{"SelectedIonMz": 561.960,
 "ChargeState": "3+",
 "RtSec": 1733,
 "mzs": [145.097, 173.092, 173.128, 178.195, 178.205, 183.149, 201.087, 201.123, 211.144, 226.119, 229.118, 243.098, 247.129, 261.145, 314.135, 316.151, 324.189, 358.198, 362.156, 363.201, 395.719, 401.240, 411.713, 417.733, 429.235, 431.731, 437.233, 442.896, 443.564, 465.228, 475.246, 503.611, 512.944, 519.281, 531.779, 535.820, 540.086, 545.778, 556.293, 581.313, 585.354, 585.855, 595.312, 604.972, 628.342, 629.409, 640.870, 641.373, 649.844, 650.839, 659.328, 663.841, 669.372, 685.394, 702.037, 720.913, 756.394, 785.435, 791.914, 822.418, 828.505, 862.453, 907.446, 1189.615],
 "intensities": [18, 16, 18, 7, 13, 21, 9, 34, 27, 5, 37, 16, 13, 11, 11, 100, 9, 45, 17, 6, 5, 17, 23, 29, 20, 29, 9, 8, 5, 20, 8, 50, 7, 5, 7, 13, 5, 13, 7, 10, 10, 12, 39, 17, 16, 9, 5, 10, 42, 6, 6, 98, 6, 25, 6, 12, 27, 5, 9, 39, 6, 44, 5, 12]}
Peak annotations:
145.097 → a2
173.092 → b2
226.119 → b3-H2O
261.145 → y2
358.198 → y3
363.201 → b7²⁺
411.713 → y7²⁺
431.731 → b8²⁺
465.228 → internal HPMV
545.778 → b10²⁺
595.312 → b11²⁺
628.342 → b6
663.841 → b12²⁺
756.394 → y13²⁺
791.914 → y14²⁺
822.418 → y7
862.453 → b8
1189.615 → b11
Candidate: TAAERVPHPMVHPLE (almost certain)
Elemental formula: C74H118N22O21S
Explained intensity: 39%
Bond coverage: 9 of 14
Species: Physcomitrium patens
Stretches of unproven order: A3-V6, P9-M10, L14-E15

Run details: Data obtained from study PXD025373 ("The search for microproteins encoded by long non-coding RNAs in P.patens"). The sample comes from Physcomitrium patens. There was no protease digestion in this experiment. Fragmentation by HCD; spectra measured on Q Exactive HF.